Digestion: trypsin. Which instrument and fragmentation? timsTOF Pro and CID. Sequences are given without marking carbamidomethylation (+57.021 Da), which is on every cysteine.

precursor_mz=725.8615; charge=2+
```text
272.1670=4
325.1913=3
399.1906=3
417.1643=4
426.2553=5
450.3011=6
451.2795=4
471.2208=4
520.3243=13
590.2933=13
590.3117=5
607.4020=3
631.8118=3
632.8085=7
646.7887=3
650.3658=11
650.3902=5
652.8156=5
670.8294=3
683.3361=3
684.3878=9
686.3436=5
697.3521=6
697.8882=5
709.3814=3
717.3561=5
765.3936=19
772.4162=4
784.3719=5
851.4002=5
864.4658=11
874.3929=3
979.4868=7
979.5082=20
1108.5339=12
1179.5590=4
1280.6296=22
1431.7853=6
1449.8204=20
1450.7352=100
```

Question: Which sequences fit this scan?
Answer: GLTAEDVN[Deamidated]EAFRK (99%)

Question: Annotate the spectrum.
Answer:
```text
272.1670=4 b3
325.1913=3 b4-H2O
399.1906=3 none
417.1643=4 int TAED
426.2553=5 none
450.3011=6 none
451.2795=4 none
471.2208=4 none
520.3243=13 none
590.2933=13 y10++
590.3117=5 none
607.4020=3 none
631.8118=3 y11-H2O++
632.8085=7 none
646.7887=3 none
650.3658=11 y5
650.3902=5 none
652.8156=5 b12++
670.8294=3 none
683.3361=3 none
684.3878=9 none
686.3436=5 b7
697.3521=6 y12++
697.8882=5 none
709.3814=3 none
717.3561=5 prec-NH3++
765.3936=19 y6
772.4162=4 none
784.3719=5 none
851.4002=5 none
864.4658=11 y7
874.3929=3 none
979.4868=7 y8
979.5082=20 none
1108.5339=12 y9
1179.5590=4 y10
1280.6296=22 y11
1431.7853=6 none
1449.8204=20 none
1450.7352=100 prec
```